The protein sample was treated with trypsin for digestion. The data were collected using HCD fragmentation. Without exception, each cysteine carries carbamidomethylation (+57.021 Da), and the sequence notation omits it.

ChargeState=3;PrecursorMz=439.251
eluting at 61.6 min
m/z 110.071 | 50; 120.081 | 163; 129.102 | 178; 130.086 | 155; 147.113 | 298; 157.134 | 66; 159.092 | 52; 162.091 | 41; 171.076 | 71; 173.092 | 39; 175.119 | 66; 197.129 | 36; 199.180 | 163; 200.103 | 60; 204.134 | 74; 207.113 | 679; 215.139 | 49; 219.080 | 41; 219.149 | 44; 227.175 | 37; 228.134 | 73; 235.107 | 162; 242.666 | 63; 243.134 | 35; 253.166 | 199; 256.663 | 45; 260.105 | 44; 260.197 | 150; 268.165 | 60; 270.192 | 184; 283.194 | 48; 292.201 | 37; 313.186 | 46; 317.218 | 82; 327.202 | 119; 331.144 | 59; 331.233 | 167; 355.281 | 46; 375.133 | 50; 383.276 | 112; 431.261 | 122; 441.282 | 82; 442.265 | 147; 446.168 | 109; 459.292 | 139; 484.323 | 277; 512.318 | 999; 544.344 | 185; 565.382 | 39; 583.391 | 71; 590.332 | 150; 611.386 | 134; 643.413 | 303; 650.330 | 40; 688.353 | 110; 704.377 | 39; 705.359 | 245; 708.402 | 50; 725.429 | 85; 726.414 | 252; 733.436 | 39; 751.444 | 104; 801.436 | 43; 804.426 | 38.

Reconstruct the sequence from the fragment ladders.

Charge 3+ and m/z 439.251 put the neutral mass of the precursor at 1314.731 Da.

y ions in order from the C-terminus, measured from water plus a proton (19.018):
y1 147.113: +128.095 = K
y2 260.197: +113.084 = L/I
y3 331.233: +71.036 = A
y4 459.292: +128.059 = Q
y5 590.332: +131.040 = M
y6 705.359: +115.027 = perhaps D
y7 804.426: +99.067 = V
Step from the last y ion to MH+: 511.31 = unidentified residues

b fragments, read from the N-terminus, starting with one proton (1.007):
b2 270.192: +269.185 = a mass that would fit L/I + R
b3 383.276: +113.084 = L/I
b4 512.318: +129.042 = E
b5 611.386: +99.068 = V
b6 726.414: +115.028 = perhaps D

So far the sequence reads [269.185 Da]LEV[115.028 Da]MQALK, with masses in place of the unread parts. Leu and Ile weigh the same, so both are written L.

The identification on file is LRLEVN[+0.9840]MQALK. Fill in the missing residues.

Gap 269.185 -> LR (269.185)
Gap 115.028 -> N[+0.9840] (115.027)
Peptide mass: 1314.733 Da (calculated).

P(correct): 99%
Ion assignments: 147.11 is y1; 260.20 is y2; 331.23 is y3; 459.29 is y4; 590.33 is y5; 705.36 is y6; 804.43 is y7; 270.19 is b2; 383.28 is b3; 512.32 is b4; 256.66 is b4++; 611.39 is b5; 726.41 is b6; 129.10 is y1-H2O; 130.09 is y1-NH3; 441.28 is y4-H2O; 442.27 is y4-NH3; 253.17 is b2-NH3; 708.40 is b6-H2O; 355.28 is a3; 484.32 is a4; 583.39 is a5; 200.10 is int(QA); 215.14 is int(LE-CO); 243.13 is int(LE); 260.11 is int(MQ); 313.19 is int(QAL); 331.14 is int(MQA); 375.13 is int(N[+0.9840]MQ); 446.17 is int(N[+0.9840]MQA)